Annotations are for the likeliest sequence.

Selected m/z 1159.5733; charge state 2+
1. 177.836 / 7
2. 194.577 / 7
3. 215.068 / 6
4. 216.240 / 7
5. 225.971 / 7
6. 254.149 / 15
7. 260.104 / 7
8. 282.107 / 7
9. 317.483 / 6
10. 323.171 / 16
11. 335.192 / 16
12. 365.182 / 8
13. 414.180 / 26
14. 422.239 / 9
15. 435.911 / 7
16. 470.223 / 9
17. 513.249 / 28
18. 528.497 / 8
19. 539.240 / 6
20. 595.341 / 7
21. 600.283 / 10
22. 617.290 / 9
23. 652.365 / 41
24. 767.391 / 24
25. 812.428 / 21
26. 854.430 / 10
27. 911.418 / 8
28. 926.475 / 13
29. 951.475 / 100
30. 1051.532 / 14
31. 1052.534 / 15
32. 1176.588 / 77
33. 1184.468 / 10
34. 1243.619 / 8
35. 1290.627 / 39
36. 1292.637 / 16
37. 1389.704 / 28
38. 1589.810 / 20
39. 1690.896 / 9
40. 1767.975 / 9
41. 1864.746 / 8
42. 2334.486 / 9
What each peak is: y3 +STK at 335.19 | y5 +LF at 595.34 | y6 +G at 652.37 | y7 +N[Deamidated] at 767.39 | y8 +S at 854.43 | y9 +P at 951.48 | y11 +PQ at 1176.59 | y12 +N at 1290.63 | y13 +V at 1389.70 | y15 +SL at 1589.81 | y20 2+ at 1051.53 | b5 at 470.22 | b9-H2O at 911.42 | PGV internal at 254.15 | VC[Carbamidomethyl] internal at 260.10 | PQP internal at 323.17 | PGVC[Carbamidomethyl] internal at 414.18 | PGVC[Carbamidomethyl]V internal at 513.25 | PGVC[Carbamidomethyl]VS internal at 600.28 | PSN[Deamidated]GLF internal at 617.29
Proposed sequence: SEPGVC[Carbamidomethyl]VSLVNPQPSN[Deamidated]GLFSTK (99%)
Mods: carbamidomethylation on C6 and deamidation on N16; Formula: C100H160N26O35S; Monoisotopic mass: 2317.1260 Da; Precursor mass error: +2.6 ppm; Intensity explained: 71%; Residues whose order the peaks leave open: S1-E2, P3-V5, C6-V7, S8-L9, P12-Q13, L18-F19, S20-K22

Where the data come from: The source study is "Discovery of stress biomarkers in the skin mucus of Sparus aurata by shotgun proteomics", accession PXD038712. Sample source (organism): Sparus aurata. Conditions of this sample: material: skin mucus; treatment: hypoxia. Protease for the digest: trypsin. Instrument of acquisition: Q Exactive.